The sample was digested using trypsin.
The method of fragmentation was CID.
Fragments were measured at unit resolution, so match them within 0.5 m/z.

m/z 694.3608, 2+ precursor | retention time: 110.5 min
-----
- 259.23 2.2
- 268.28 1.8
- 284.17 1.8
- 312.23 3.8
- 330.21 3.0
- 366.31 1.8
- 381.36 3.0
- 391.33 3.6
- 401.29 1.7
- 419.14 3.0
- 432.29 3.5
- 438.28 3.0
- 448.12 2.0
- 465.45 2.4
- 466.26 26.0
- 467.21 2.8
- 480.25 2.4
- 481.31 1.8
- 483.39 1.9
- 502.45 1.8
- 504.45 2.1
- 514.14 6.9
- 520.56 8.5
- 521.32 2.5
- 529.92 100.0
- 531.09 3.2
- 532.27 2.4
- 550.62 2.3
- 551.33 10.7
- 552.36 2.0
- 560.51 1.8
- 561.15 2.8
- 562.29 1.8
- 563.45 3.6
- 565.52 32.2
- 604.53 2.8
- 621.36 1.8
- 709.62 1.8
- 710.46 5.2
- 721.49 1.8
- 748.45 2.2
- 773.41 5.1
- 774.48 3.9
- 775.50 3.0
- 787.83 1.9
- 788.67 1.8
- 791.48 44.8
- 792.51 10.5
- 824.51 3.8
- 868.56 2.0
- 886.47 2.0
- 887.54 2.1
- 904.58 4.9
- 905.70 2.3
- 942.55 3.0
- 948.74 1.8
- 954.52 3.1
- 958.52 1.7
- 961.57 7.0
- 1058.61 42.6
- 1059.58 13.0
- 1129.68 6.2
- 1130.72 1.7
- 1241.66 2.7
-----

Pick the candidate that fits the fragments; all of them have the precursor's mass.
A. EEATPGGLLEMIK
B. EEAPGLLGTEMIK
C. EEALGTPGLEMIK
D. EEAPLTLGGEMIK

EEAPGLLGTEMIK, labeled B. The b and y ions that match come to 10 for A, 16 for B, 11 for C and 12 for D.

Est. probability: 99%
Peak labels:
259.23  b2
312.23  b3-18
330.21  b3
391.33  y3
466.26  b5-18
520.56  y4 or y10-18(2+)
529.92  y10(2+)
565.52  y11(2+)
621.36  y5
710.46  b7
773.41  y7-18
791.48  y7
792.51  y7 13C
887.54  y8-17
904.58  y8
905.70  y8 13C
961.57  y9
1058.61  y10
1059.58  y10 13C
1129.68  y11
1130.72  y11 13C